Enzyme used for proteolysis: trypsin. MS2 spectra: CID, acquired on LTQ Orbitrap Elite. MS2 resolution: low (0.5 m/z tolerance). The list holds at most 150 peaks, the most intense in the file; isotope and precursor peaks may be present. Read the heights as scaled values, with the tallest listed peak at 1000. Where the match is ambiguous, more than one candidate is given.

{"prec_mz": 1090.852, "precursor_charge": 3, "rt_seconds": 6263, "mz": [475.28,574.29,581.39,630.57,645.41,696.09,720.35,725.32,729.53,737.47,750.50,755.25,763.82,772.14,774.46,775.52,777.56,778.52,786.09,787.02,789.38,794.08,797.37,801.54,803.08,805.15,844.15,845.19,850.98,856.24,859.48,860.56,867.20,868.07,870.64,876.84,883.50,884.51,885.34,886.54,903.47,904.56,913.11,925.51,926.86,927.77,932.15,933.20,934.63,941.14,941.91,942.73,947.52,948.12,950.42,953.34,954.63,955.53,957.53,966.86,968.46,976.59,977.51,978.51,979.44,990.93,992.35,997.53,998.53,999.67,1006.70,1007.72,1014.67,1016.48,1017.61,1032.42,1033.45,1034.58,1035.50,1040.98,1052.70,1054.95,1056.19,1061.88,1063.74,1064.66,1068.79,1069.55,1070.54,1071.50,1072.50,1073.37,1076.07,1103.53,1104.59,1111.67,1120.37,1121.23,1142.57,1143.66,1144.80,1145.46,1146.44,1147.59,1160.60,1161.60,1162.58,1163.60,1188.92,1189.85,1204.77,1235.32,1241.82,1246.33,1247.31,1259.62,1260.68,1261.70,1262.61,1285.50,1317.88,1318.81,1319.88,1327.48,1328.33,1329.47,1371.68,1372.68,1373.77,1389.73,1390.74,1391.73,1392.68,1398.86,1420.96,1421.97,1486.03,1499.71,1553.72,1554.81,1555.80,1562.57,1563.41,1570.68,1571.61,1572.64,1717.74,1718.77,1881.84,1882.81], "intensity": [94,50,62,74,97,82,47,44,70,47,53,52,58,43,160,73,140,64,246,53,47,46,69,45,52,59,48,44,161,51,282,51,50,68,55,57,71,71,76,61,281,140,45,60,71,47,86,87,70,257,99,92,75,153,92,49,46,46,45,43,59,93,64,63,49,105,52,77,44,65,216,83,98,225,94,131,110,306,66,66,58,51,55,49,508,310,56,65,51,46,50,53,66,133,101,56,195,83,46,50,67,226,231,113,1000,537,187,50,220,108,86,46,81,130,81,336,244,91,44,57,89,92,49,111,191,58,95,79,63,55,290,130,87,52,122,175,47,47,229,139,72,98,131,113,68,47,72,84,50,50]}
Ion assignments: y(4) = 475.28, y(5) +V = 574.29, y(6) +A = 645.41, y(7) +E = 774.46, y(8) +E = 903.47, y(9) +I = 1016.48, y(10) +S = 1103.53, y(11) +G = 1160.60, y(12) +V = 1259.62, y(13) +M = 1390.74, y(13)^2+ = 696.09, y(14) +Y = 1553.72, y(14)^2+ = 777.56, y(17)^2+ +QAF = 950.42, y(19)^2+ +PE = 1063.74, y(20)^2+ +L = 1120.37, y(21)^2+ +H = 1188.92, y(22)^2+ +D = 1246.33, y(23)^2+ +Y = 1327.48, y(25)^2+ +GE = 1420.96, y(27)^3+ +ME = 1034.58, b(9) = 1032.42, b(10) +L = 1145.46, b(12) +PE = 1371.68, b(13) +Q = 1499.71, b(14) +A = 1570.68, b(14)^2+ = 786.09, b(15) +F = 1717.74, b(15)^2+ = 859.48, b(16)^2+ +Y = 941.14, b(28)^2+ = 1562.57, y(11)-18 = 1142.57, y(23)-18^2+ = 1318.81, b(17)^2+ or y(18)-17^2+ = 1006.70, y(7) isotope = 775.52, y(8) isotope = 904.56, y(9) isotope = 1017.61, b(9) isotope = 1033.45, y(10) isotope = 1104.59, y(11) isotope = 1161.60, y(12) isotope = 1260.68, y(13) isotope = 1391.73, y(14) isotope = 1554.81, b(14) isotope = 1571.61, b(15) isotope = 1718.77
Best candidate: GIMEGEYDHLPEQAFYMVGSIEEAVEKAK
How sure: confident, 99%
Calculated mass: 3269.5261 Da | Matched intensity: 53% | Bond coverage: 22 of 28 | Observed mass: 3269.534 Da | Stretches of unproven order: G1-I2, M3-E4, G5-E6, P11-E12, E26-A28